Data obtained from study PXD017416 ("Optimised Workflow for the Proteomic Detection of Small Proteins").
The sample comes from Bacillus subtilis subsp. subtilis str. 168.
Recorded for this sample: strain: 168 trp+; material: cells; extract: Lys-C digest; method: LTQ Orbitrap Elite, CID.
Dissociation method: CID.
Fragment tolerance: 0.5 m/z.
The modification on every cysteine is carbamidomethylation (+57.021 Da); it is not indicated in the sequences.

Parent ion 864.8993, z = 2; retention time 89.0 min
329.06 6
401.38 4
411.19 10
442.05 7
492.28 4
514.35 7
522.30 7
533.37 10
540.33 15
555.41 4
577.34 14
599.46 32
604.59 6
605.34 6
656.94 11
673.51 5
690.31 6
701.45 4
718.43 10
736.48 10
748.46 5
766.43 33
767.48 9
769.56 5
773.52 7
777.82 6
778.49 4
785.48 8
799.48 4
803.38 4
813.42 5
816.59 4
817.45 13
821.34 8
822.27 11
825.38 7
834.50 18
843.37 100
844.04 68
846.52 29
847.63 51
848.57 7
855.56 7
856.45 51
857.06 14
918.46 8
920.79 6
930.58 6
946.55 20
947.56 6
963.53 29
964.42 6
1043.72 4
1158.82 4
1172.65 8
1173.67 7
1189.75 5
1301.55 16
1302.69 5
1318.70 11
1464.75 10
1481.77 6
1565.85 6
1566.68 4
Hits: {"(carb)-MLEDRQFPEEYTK": "85%"}
PTMs: carbamylation on the N-terminus | Bond coverage: 6 of 12 | Protein: Global transcriptional regulator CodY (codY, P39779) | Neutral mass: 1727.784 Da | Residues whose order the peaks leave open: M1-E3, R5-F7, P8-E9, T12-K13
Fragment ions:
| m/z | ion |
|---|---|
| 411.19 | y3 |
| 514.35 | b4-H2O |
| 522.30 | y4-H2O |
| 540.33 | y4 |
| 599.46 | y9 2+ |
| 656.94 | y10 2+ |
| 748.46 | y6-H2O |
| 766.43 | y6 |
| 767.48 | y6 M+1 |
| 799.48 | b6-NH3 |
| 946.55 | b7-NH3 |
| 947.56 | b7-NH3 M+1 |
| 963.53 | b7 |
| 964.42 | b7 M+1 |
| 1172.65 | b9-NH3 |
| 1173.67 | b9-NH3 M+1 |
| 1301.55 | b10-NH3 |
| 1302.69 | b10-NH3 M+1 |
| 1318.70 | b10 |
| 1464.75 | b11-NH3 |
| 1481.77 | b11 |
| 1565.85 | b12-NH3 |
| 1566.68 | b12-NH3 M+1 |